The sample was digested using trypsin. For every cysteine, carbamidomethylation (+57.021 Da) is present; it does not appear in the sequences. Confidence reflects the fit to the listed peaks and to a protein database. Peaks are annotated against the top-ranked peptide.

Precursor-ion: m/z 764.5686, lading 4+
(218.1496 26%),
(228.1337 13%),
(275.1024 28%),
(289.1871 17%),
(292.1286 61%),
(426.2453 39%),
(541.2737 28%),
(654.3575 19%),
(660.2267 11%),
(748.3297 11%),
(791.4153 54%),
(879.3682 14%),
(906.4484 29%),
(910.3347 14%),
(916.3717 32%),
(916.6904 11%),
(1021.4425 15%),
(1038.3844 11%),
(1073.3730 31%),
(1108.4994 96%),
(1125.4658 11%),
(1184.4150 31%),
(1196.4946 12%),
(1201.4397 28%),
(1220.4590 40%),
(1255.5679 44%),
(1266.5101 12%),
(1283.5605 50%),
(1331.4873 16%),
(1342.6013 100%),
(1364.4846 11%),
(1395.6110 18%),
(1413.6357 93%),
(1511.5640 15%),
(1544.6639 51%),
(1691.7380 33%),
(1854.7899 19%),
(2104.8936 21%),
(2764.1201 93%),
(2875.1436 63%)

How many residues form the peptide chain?
Residue count: 25.

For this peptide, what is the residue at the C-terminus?
The residue is lysine (K).

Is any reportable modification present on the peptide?
No modifications to list.

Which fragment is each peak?
218.1496,y(2)
275.1024,b(2)-NH3
289.1871,y(3)
292.1286,b(2)
426.2453,y(4)
541.2737,y(5)
654.3575,y(6)
791.4153,y(7)
906.4484,y(8)
1038.3844,b(8)
1108.4994,y(10)
1184.4150,b(9)-NH3
1201.4397,b(9)
1255.5679,y(11)
1342.6013,y(12)
1364.4846,b(10)
1395.6110,y(13)-H2O
1413.6357,y(13)
1511.5640,b(11)
1544.6639,y(14)
1691.7380,y(15)
1854.7899,y(16)
2104.8936,y(18)
2764.1201,y(23)
2875.1436,y(24)-NH3

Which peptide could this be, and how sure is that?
{"YQEDYDHSYYFMASFSDDHIDHAAK": "99%"}

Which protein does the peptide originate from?
S-formylglutathione hydrolase (SMACR_02251, A0A8S8ZJR2), residues 370 to 394.

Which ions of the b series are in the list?
b2, b8, b9, b10 and b11.

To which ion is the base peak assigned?
Ion y(12) is the peak at m/z 1342.6013: the last 12 residues (SFSDDHIDHAAK), charge 1+.